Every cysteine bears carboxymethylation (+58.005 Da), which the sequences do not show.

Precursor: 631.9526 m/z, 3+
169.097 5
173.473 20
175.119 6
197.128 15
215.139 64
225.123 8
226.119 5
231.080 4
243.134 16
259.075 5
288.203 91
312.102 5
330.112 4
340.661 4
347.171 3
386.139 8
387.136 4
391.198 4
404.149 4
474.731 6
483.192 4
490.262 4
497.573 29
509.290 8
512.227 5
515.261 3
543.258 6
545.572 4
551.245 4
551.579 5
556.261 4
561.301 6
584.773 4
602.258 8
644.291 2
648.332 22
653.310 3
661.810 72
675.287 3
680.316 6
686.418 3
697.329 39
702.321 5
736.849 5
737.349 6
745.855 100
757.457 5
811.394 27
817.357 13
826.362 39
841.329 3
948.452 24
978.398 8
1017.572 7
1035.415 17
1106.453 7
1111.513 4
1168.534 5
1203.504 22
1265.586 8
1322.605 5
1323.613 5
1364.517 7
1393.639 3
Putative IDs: {"EICPAGPGYHYSASDLR": "firm, 99%"}
Matched intensity: 79%
Bond coverage: 14 of 16
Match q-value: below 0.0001
Measured neutral mass: 1892.836 Da
Fragment annotation: 745.855 y14^2+, 288.203 y2, 661.810 y12^2+, 215.139 a2, 826.362 y15^2+, 697.329 y13^2+, 497.573 y14^3+, 811.394 y7, 948.452 y8, 648.332 y6, 243.134 b2, 817.357 y15-18^2+, 1265.586 y11, 386.139 b3-18, 225.123 b2-18, 543.258 internal-PAGPGY, 737.349 y14-18^2+ isotope, 561.301 y5, 474.731 y8^2+, 175.119 y1, 1323.613 y12 isotope, 226.119 internal-PAG, 736.849 y14-18^2+, 259.075 internal-CP, 169.097 internal-PA, 1322.605 y12, 1168.534 y10, 551.579 y15^3+ isotope, 1111.513 y9, 330.112 internal-CPA, 387.136 internal-CPAG, 584.773 y10^2+, 231.080 internal-CP-28, 404.149 b3, 483.192 b4-18, 490.262 y4, 551.245 y15^3+, 556.261 y9^2+, 1393.639 y13

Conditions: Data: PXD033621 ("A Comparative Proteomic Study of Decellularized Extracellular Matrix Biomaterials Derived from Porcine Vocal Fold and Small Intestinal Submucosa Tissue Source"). The sample was prepared from Sus scrofa. The sample: material: vocal fold; treatment: native (not decellularized). Digestion enzyme: trypsin. Spectrometer: Orbitrap Fusion.